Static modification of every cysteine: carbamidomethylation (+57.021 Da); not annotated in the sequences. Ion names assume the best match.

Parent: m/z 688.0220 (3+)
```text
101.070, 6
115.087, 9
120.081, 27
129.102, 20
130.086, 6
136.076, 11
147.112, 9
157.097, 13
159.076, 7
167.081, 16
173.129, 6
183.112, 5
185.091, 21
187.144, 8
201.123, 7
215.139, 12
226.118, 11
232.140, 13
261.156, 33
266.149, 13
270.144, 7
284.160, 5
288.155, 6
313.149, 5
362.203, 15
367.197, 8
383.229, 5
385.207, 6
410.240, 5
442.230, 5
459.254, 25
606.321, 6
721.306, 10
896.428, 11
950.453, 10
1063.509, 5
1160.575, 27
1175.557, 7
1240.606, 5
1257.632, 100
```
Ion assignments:
147.112 y1+ +K
362.203 y3+ +SQ
459.254 y4+ +P
606.321 y5+ +F
950.453 y8+ +SQE
1175.557 y10+ +PQ
201.123 b2+ +LS
288.155 b3+ +S
129.102 y1-H2O+
130.086 y1-NH3+
183.112 b2-H2O+
270.144 b3-H2O+
442.230 b5-H2O+
173.129 a2+
313.149 SPQ internal
101.070 imm Q
120.081 imm F
Proposed sequence: LSSTALNISPQSQEFPSQK - 90%
Theoretical neutral mass: 2061.0378 Da
Precursor error: +3.1 ppm
Bond coverage: 8 of 18
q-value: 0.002
Neutral mass: 2061.044 Da

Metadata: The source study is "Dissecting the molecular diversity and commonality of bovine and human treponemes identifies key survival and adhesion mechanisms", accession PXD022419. Experimental condition: material: cell pellet. Cleaved with trypsin. The data come from Q Exactive.